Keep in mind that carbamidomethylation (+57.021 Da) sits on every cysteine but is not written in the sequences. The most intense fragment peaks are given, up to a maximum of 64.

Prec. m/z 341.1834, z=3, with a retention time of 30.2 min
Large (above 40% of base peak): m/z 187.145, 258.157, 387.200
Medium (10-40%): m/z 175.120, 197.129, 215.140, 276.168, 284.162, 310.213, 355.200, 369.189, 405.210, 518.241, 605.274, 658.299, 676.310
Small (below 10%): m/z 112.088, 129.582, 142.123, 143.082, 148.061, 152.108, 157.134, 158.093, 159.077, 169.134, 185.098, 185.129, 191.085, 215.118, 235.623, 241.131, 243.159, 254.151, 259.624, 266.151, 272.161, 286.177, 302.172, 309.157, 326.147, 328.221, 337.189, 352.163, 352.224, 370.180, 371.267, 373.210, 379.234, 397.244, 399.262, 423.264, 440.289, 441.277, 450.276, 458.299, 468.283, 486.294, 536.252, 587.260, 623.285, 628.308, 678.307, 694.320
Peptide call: LTLASMETR
Certainty: 0.99
Elemental formula: C42H76N12O15S
Theoretical neutral mass: 1020.5274 Da
Share of listed intensity explained: 75%
Order taken from the database: L1-T2
What each peak is: [(112.088, "imm(R-NH3)"), (129.582, "y2-H2O++"), (157.134, "internal LA-CO"), (158.093, "y1-NH3"), (159.077, "internal AS"), (175.120, "y1"), (185.129, "internal LA"), (187.145, "a2"), (197.129, "b2-H2O"), (215.140, "b2"), (254.151, "internal LAS-H2O"), (258.157, "y2-H2O"), (259.624, "y4-H2O++"), (272.161, "internal LAS"), (276.168, "y2"), (286.177, "internal TLA"), (310.213, "b3-H2O"), (328.221, "b3"), (371.267, "a4"), (373.210, "internal TLAS"), (387.200, "y3-H2O"), (399.262, "b4"), (405.210, "y3"), (458.299, "a5"), (468.283, "b5-H2O"), (486.294, "b5"), (518.241, "y4-H2O"), (536.252, "y4"), (605.274, "y5-H2O"), (623.285, "y5"), (676.310, "y6-H2O"), (694.320, "y6")]

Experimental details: The sample comes from Homo sapiens. The proteins underwent trypsin digestion. Peptides were fragmented with HCD.